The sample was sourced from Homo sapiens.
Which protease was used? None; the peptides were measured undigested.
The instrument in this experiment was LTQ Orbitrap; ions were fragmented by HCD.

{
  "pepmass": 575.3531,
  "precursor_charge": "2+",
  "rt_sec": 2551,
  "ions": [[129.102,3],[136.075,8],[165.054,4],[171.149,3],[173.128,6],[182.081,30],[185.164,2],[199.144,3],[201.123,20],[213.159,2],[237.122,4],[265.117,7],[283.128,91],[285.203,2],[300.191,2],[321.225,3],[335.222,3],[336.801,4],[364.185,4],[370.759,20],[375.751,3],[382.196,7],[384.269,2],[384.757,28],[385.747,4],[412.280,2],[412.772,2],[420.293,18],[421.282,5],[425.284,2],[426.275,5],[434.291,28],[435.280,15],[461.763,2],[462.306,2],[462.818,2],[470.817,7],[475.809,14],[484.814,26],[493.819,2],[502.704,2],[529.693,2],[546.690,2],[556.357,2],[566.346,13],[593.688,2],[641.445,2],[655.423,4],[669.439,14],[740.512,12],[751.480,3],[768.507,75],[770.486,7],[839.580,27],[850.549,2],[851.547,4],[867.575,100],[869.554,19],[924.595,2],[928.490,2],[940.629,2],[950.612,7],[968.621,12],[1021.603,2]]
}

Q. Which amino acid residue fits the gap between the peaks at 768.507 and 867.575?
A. The step is 99.068; valine (V) has residue mass 99.068 and matches it.

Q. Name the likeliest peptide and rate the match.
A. KRLGTLVVTY (confidence 0.99)

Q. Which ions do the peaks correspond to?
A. 136.075 -> immonium Y, 171.149 -> int VV-CO, 173.128 -> int VT-CO, 182.081 -> y1, 185.164 -> int LV-CO, 199.144 -> int VV, 201.123 -> int VT, 213.159 -> int LV, 265.117 -> y2-H2O, 283.128 -> y2, 285.203 -> b2, 300.191 -> int VVT, 335.222 -> b6 2+, 364.185 -> y3-H2O, 375.751 -> b7-H2O 2+, 382.196 -> y3, 384.757 -> b7 2+, 425.284 -> b8-H2O 2+, 434.291 -> b8 2+, 475.809 -> b9-H2O 2+, 484.814 -> b9 2+, 556.357 -> b5, 566.346 -> prec-H2O 2+, 641.445 -> a6, 669.439 -> b6, 740.512 -> a7, 751.480 -> b7-NH3, 768.507 -> b7, 839.580 -> a8, 850.549 -> b8-NH3, 867.575 -> b8, 940.629 -> a9, 950.612 -> b9-H2O, 968.621 -> b9, 1021.603 -> y9

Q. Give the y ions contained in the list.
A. y1, y2, y3 and y9.

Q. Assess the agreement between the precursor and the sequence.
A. The calculated m/z is 575.3531, so the error is -0.1 ppm.

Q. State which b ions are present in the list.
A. b2, b5, b6, b7, b8 and b9.

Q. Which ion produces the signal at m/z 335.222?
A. m/z 335.222 is assigned as b6 2+, that is, the first 6 residues (KRLGTL), charge 2+.